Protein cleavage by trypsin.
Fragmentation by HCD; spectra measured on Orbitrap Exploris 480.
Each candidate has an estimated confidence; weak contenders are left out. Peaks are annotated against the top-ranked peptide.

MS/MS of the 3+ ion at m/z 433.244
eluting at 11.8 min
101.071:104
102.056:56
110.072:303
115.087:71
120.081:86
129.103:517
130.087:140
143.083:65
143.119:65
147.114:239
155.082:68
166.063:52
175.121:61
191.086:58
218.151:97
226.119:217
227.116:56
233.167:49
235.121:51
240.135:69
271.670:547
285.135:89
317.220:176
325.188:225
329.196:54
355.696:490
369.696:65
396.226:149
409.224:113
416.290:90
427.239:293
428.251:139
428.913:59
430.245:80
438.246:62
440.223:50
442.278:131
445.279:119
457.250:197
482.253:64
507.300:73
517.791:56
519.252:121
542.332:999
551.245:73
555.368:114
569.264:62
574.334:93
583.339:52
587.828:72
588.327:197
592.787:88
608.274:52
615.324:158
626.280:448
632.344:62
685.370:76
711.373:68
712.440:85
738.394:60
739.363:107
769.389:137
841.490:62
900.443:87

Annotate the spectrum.
a1 101.071; E immonium 102.056; y1-H2O 129.103; y1-NH3 130.087; y1 147.114; y2 218.151; PQ internal 226.119; y5²⁺ 271.670; b5-NH3²⁺ 285.135; y3 317.220; PQV internal 325.188; b7-H2O²⁺ 369.696; GLPQ internal 396.226; precursor-H2O³⁺ 427.239; y4-NH3 428.251; y4 445.279; b9-H2O²⁺ 482.253; y5 542.332; b5-NH3 569.264; b6-NH3 626.280; y7 712.440; b7-NH3 739.363; y8 841.490

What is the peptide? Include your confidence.
QAEKEGLPQVAK [high, 99%]

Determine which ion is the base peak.
m/z 542.332 corresponds to y5, i.e. the last 5 residues (PQVAK), charge 1+.

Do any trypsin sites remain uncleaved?
1, namely after K4.

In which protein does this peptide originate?
Rubrerythrin, putative (DVU_2318, Q729N2, Nitratidesulfovibrio vulgaris), residues 28 to 39.

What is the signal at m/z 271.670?
m/z 271.670 = y5²⁺; the last 5 residues (PQVAK), charge 2+.